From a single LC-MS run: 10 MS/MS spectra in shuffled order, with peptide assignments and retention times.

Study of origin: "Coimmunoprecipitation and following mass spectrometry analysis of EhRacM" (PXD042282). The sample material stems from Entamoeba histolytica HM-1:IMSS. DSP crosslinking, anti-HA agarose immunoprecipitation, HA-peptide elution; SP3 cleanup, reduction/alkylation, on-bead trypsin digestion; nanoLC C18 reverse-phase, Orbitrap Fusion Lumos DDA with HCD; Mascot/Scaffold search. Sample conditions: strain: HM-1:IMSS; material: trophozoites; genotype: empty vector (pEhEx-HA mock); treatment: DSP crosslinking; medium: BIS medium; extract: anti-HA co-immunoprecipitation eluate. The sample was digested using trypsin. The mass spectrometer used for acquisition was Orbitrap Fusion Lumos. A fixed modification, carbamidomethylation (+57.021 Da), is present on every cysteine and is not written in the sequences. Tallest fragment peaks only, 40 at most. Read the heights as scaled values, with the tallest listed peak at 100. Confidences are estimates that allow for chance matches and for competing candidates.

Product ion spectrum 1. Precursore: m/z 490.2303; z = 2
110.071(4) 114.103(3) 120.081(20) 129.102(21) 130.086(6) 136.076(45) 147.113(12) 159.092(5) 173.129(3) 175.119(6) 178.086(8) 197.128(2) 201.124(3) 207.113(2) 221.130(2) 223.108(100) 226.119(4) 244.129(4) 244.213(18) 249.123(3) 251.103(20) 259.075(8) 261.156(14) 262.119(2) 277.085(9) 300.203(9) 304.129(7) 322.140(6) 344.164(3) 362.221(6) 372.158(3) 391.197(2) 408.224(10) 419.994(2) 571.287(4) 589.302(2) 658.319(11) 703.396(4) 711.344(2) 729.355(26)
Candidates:
  SYASYFNK (firm)
Fragment matches:
110.071(4)[?] 114.103(3)[?] 120.081(20)[immonium F] 129.102(21)[y(1)-H2O] 130.086(6)[y(1)-NH3] 136.076(45)[immonium Y] 147.113(12)[y(1)] 159.092(5)[?] 173.129(3)[?] 175.119(6)[?] 178.086(8)[?] 197.128(2)[?] 201.124(3)[?] 207.113(2)[?] 221.130(2)[?] 223.108(100)[a(2)] 226.119(4)[?] 244.129(4)[y(2)-NH3] 244.213(18)[?] 249.123(3)[?] 251.103(20)[b(2)] 259.075(8)[?] 261.156(14)[y(2)] 262.119(2)[int FN] 277.085(9)[?] 300.203(9)[?] 304.129(7)[b(3)-H2O] 322.140(6)[b(3)] 344.164(3)[?] 362.221(6)[?] 372.158(3)[?] 391.197(2)[y(3)-NH3] 408.224(10)[y(3)] 419.994(2)[?] 571.287(4)[y(4)] 589.302(2)[?] 658.319(11)[y(5)] 703.396(4)[?] 711.344(2)[y(6)-H2O] 729.355(26)[y(6)]
Recorded at 47.4 min

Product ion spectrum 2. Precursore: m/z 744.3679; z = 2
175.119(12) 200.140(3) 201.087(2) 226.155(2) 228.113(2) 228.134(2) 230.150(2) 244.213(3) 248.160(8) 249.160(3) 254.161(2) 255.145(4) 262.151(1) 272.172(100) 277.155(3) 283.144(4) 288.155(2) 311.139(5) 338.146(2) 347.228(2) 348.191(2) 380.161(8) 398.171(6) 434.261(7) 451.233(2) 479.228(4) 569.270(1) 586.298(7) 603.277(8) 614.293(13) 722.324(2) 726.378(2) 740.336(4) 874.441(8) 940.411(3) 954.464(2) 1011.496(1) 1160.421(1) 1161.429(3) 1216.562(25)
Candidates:
  YLAEHPKDFDPR (firm)
Fragment matches:
175.119(12)[y(1)] 200.140(3)[?] 201.087(2)[int AE] 226.155(2)[int PK] 228.113(2)[?] 228.134(2)[?] 230.150(2)[?] 244.213(3)[?] 248.160(8)[?] 249.160(3)[a(2)] 254.161(2)[y(2)-H2O] 255.145(4)[y(2)-NH3] 262.151(1)[?] 272.172(100)[y(2)] 277.155(3)[b(2)] 283.144(4)[?] 288.155(2)[?] 311.139(5)[?] 338.146(2)[int AEH] 347.228(2)[?] 348.191(2)[b(3)] 380.161(8)[?] 398.171(6)[?] 434.261(7)[?] 451.233(2)[int LAEH] 479.228(4)[?] 569.270(1)[?] 586.298(7)[a(5)] 603.277(8)[int PKDFD] 614.293(13)[b(5)] 722.324(2)[?] 726.378(2)[?] 740.336(4)[?] 874.441(8)[y(7)] 940.411(3)[?] 954.464(2)[b(8)] 1011.496(1)[y(8)] 1160.421(1)[?] 1161.429(3)[?] 1216.562(25)[b(10)]
Recorded at 37.8 min

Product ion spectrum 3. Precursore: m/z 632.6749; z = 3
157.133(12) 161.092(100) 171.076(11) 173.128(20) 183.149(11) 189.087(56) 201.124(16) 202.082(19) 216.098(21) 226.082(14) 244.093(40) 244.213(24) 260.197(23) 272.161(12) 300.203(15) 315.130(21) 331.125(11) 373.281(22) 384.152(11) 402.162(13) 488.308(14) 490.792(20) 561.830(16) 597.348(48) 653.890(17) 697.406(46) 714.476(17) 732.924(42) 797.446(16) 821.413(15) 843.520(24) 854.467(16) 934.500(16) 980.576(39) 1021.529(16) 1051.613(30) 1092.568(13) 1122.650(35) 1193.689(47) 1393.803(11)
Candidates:
  TSNEASIAAAHEIIDLIK (firm)
Fragment matches:
157.133(12)[?] 161.092(100)[a(2)] 171.076(11)[b(2)-H2O] 173.128(20)[int SI-CO] 183.149(11)[?] 189.087(56)[b(2)] 201.124(16)[int SI] 202.082(19)[int SN] 216.098(21)[int NE-CO] 226.082(14)[int NE-H2O] 244.093(40)[int NE] 244.213(24)[?] 260.197(23)[y(2)] 272.161(12)[int ASI] 300.203(15)[?] 315.130(21)[int NEA] 331.125(11)[int SNE] 373.281(22)[y(3)] 384.152(11)[?] 402.162(13)[int SNEA] 488.308(14)[y(4)] 490.792(20)[y(8)++] 561.830(16)[y(10)++] 597.348(48)[y(11)++] 653.890(17)[y(12)++] 697.406(46)[y(13)++] 714.476(17)[y(6)] 732.924(42)[y(14)++] 797.446(16)[y(15)++] 821.413(15)[?] 843.520(24)[y(7)] 854.467(16)[y(16)++] 934.500(16)[?] 980.576(39)[y(8)] 1021.529(16)[?] 1051.613(30)[y(9)] 1092.568(13)[?] 1122.650(35)[y(10)] 1193.689(47)[y(11)] 1393.803(11)[y(13)]
Recorded at 77.9 min

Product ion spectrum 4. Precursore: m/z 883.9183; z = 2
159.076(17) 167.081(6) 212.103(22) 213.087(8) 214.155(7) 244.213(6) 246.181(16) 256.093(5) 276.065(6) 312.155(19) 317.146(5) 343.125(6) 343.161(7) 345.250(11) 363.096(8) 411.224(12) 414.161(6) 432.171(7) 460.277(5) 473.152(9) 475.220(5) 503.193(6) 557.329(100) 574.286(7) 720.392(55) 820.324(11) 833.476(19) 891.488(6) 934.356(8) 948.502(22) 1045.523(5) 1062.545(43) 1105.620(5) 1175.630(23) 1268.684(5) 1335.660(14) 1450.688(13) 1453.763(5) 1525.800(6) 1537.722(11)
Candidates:
  ASASDCLNDIYPDVVK (firm)
Fragment matches:
159.076(17)[b(2)] 167.081(6)[?] 212.103(22)[b(3)-H2O] 213.087(8)[int PD] 214.155(7)[?] 244.213(6)[?] 246.181(16)[y(2)] 256.093(5)[?] 276.065(6)[int DC] 312.155(19)[int PDV] 317.146(5)[b(4)] 343.125(6)[?] 343.161(7)[int LND] 345.250(11)[y(3)] 363.096(8)[int SDC] 411.224(12)[int PDVV] 414.161(6)[b(5)-H2O] 432.171(7)[b(5)] 460.277(5)[y(4)] 473.152(9)[?] 475.220(5)[int YPDV] 503.193(6)[int DCLN] 557.329(100)[y(5)] 574.286(7)[?] 720.392(55)[y(6)] 820.324(11)[?] 833.476(19)[y(7)] 891.488(6)[?] 934.356(8)[b(9)] 948.502(22)[y(8)] 1045.523(5)[y(9)-NH3] 1062.545(43)[y(9)] 1105.620(5)[?] 1175.630(23)[y(10)] 1268.684(5)[?] 1335.660(14)[y(11)] 1450.688(13)[y(12)] 1453.763(5)[?] 1525.800(6)[?] 1537.722(11)[y(13)]
Probable co-eluting peptide: QIAGGAYTLSTISGATVR (2+), giving y(9) = 891.488, y(11) = 1105.620, y(12) = 1268.684, y(15) = 1453.763
Recorded at 64.3 min

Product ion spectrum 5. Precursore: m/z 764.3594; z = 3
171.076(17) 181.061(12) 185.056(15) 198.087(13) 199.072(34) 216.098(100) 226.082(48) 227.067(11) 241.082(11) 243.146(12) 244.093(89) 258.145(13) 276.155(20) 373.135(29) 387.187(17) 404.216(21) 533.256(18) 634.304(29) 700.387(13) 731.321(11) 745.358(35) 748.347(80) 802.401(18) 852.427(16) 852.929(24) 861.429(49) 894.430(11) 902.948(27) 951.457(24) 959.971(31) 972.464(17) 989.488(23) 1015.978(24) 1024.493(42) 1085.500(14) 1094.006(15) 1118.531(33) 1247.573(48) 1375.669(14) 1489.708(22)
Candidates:
  NEENTTINKEEQINTEQEK (firm)
Fragment matches:
171.076(17)[?] 181.061(12)[?] 185.056(15)[?] 198.087(13)[?] 199.072(34)[?] 216.098(100)[a(2)] 226.082(48)[b(2)-H2O] 227.067(11)[b(2)-NH3] 241.082(11)[?] 243.146(12)[int NK] 244.093(89)[b(2)] 258.145(13)[y(2)-H2O] 276.155(20)[y(2)] 373.135(29)[b(3)] 387.187(17)[y(3)-NH3] 404.216(21)[y(3)] 533.256(18)[y(4)] 634.304(29)[y(5)] 700.387(13)[?] 731.321(11)[y(6)-NH3] 745.358(35)[y(12)++] 748.347(80)[y(6)] 802.401(18)[?] 852.427(16)[y(14)++] 852.929(24)[y(14)++ M+1] 861.429(49)[y(7)] 894.430(11)[y(15)-NH3++] 902.948(27)[y(15)++] 951.457(24)[y(16)-NH3++] 959.971(31)[y(16)++] 972.464(17)[y(8)-NH3] 989.488(23)[y(8)] 1015.978(24)[y(17)-NH3++] 1024.493(42)[y(17)++] 1085.500(14)[?] 1094.006(15)[?] 1118.531(33)[y(9)] 1247.573(48)[y(10)] 1375.669(14)[y(11)] 1489.708(22)[y(12)]
Recorded at 34.8 min

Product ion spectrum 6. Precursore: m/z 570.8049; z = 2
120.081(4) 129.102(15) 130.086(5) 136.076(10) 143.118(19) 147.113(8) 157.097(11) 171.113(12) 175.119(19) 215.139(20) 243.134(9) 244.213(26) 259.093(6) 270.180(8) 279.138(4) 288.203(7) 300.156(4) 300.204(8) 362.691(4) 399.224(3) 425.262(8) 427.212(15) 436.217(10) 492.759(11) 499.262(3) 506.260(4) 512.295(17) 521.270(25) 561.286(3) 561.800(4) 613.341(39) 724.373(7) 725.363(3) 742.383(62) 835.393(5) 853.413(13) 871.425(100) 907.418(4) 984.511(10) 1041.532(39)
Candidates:
  VGIEETSHIR (firm)
Fragment matches:
120.081(4)[?] 129.102(15)[a(2)] 130.086(5)[?] 136.076(10)[?] 143.118(19)[int GI-CO] 147.113(8)[?] 157.097(11)[b(2)] 171.113(12)[int GI] 175.119(19)[y(1)] 215.139(20)[int IE-CO] 243.134(9)[int IE] 244.213(26)[?] 259.093(6)[int EE] 270.180(8)[b(3)] 279.138(4)[?] 288.203(7)[y(2)] 300.156(4)[int GIE] 300.204(8)[?] 362.691(4)[y(6)-H2O++] 399.224(3)[b(4)] 425.262(8)[y(3)] 427.212(15)[?] 436.217(10)[y(7)++] 492.759(11)[y(8)++] 499.262(3)[?] 506.260(4)[?] 512.295(17)[y(4)] 521.270(25)[y(9)++] 561.286(3)[?] 561.800(4)[prec-H2O++] 613.341(39)[y(5)] 724.373(7)[y(6)-H2O] 725.363(3)[y(6)-NH3] 742.383(62)[y(6)] 835.393(5)[b(8)-H2O] 853.413(13)[b(8)] 871.425(100)[y(7)] 907.418(4)[?] 984.511(10)[y(8)] 1041.532(39)[y(9)]
Recorded at 34.6 min

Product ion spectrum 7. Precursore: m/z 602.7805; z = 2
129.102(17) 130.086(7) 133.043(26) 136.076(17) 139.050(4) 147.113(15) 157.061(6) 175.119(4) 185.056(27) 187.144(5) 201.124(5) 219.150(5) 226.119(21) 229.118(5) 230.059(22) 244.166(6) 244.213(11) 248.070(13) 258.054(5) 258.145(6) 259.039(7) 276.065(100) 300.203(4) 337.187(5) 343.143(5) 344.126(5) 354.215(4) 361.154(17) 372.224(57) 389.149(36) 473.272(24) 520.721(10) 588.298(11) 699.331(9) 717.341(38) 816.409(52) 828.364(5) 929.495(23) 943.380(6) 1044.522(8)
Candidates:
  CDIVEDTPQK (firm)
Fragment matches:
129.102(17)[y(1)-H2O] 130.086(7)[y(1)-NH3] 133.043(26)[a(1)] 136.076(17)[?] 139.050(4)[?] 147.113(15)[y(1)] 157.061(6)[?] 175.119(4)[?] 185.056(27)[?] 187.144(5)[?] 201.124(5)[int DI-CO] 219.150(5)[?] 226.119(21)[int PQ] 229.118(5)[int DI] 230.059(22)[?] 244.166(6)[?] 244.213(11)[?] 248.070(13)[a(2)] 258.054(5)[b(2)-H2O] 258.145(6)[y(2)-NH3] 259.039(7)[?] 276.065(100)[b(2)] 300.203(4)[?] 337.187(5)[?] 343.143(5)[?] 344.126(5)[?] 354.215(4)[y(3)-H2O] 361.154(17)[a(3)] 372.224(57)[y(3)] 389.149(36)[b(3)] 473.272(24)[y(4)] 520.721(10)[?] 588.298(11)[y(5)] 699.331(9)[y(6)-H2O] 717.341(38)[y(6)] 816.409(52)[y(7)] 828.364(5)[?] 929.495(23)[y(8)] 943.380(6)[?] 1044.522(8)[y(9)]
Recorded at 33.8 min

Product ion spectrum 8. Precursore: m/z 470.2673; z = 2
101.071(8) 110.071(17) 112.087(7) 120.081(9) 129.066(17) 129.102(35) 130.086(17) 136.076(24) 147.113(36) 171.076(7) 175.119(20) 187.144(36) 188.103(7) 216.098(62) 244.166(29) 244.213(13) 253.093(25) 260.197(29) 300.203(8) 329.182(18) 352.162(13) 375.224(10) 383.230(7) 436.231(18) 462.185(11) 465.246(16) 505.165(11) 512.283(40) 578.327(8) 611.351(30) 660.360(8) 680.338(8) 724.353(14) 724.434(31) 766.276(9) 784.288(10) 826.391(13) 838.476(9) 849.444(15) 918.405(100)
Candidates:
  TNLVHDLK (firm)
Fragment matches:
101.071(8)[?] 110.071(17)[immonium H] 112.087(7)[?] 120.081(9)[?] 129.066(17)[?] 129.102(35)[y(1)-H2O] 130.086(17)[y(1)-NH3] 136.076(24)[?] 147.113(36)[y(1)] 171.076(7)[?] 175.119(20)[?] 187.144(36)[?] 188.103(7)[a(2)] 216.098(62)[b(2)] 244.166(29)[?] 244.213(13)[?] 253.093(25)[?] 260.197(29)[y(2)] 300.203(8)[?] 329.182(18)[b(3)] 352.162(13)[int VHD] 375.224(10)[y(3)] 383.230(7)[?] 436.231(18)[?] 462.185(11)[?] 465.246(16)[int LVHD] 505.165(11)[?] 512.283(40)[y(4)] 578.327(8)[?] 611.351(30)[y(5)] 660.360(8)[?] 680.338(8)[b(6)] 724.353(14)[?] 724.434(31)[y(6)] 766.276(9)[?] 784.288(10)[?] 826.391(13)[?] 838.476(9)[y(7)] 849.444(15)[?] 918.405(100)[?]
Recorded at 33.5 min

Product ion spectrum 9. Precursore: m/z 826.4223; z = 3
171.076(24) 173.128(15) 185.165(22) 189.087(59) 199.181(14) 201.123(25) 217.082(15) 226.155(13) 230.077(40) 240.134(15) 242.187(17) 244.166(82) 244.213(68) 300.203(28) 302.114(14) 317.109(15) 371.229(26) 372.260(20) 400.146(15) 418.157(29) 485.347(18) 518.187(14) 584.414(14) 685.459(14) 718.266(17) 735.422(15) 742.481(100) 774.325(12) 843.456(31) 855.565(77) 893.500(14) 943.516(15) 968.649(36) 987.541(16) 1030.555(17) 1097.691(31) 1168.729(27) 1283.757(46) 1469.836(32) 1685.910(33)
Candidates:
  STNDSSTVSEWDAEIIGTVLKPK (firm)
Fragment matches:
171.076(24)[b(2)-H2O] 173.128(15)[int TV-CO] 185.165(22)[?] 189.087(59)[b(2)] 199.181(14)[?] 201.123(25)[int TV] 217.082(15)[int SE] 226.155(13)[y(2)-H2O] 230.077(40)[int ND] 240.134(15)[?] 242.187(17)[int LK] 244.166(82)[y(2)] 244.213(68)[?] 300.203(28)[?] 302.114(14)[int WD] 317.109(15)[int NDS] 371.229(26)[int IGTV] 372.260(20)[y(3)] 400.146(15)[b(4)-H2O] 418.157(29)[b(4)] 485.347(18)[y(4)] 518.187(14)[int SEWD] 584.414(14)[y(5)] 685.459(14)[y(6)] 718.266(17)[?] 735.422(15)[y(13)++] 742.481(100)[y(7)] 774.325(12)[b(8)-H2O] 843.456(31)[y(15)++] 855.565(77)[y(8)] 893.500(14)[?] 943.516(15)[y(17)++] 968.649(36)[y(9)] 987.541(16)[?] 1030.555(17)[y(19)++] 1097.691(31)[y(10)] 1168.729(27)[y(11)] 1283.757(46)[y(12)] 1469.836(32)[y(13)] 1685.910(33)[y(15)]
Recorded at 82.9 min

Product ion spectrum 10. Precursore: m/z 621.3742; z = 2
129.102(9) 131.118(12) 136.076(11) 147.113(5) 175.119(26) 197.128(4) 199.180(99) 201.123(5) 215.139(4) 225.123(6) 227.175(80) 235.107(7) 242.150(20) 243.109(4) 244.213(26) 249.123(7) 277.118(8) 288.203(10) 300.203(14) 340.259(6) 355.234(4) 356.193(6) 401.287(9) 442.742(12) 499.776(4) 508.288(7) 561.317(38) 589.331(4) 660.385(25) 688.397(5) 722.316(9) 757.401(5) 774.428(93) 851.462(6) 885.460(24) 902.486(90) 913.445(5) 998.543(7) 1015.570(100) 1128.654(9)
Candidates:
  LLLQNVCLIR (firm)
Fragment matches:
129.102(9)[?] 131.118(12)[?] 136.076(11)[?] 147.113(5)[?] 175.119(26)[y(1)] 197.128(4)[?] 199.180(99)[a(2)] 201.123(5)[?] 215.139(4)[?] 225.123(6)[?] 227.175(80)[b(2)] 235.107(7)[?] 242.150(20)[int LQ] 243.109(4)[int QN] 244.213(26)[?] 249.123(7)[?] 277.118(8)[?] 288.203(10)[y(2)] 300.203(14)[?] 340.259(6)[b(3)] 355.234(4)[int LLQ] 356.193(6)[int LQN] 401.287(9)[y(3)] 442.742(12)[?] 499.776(4)[y(8)-NH3++] 508.288(7)[y(8)++] 561.317(38)[y(4)] 589.331(4)[?] 660.385(25)[y(5)] 688.397(5)[?] 722.316(9)[?] 757.401(5)[y(6)-NH3] 774.428(93)[y(6)] 851.462(6)[?] 885.460(24)[y(7)-NH3] 902.486(90)[y(7)] 913.445(5)[?] 998.543(7)[y(8)-NH3] 1015.570(100)[y(8)] 1128.654(9)[y(9)]
Recorded at 71.3 min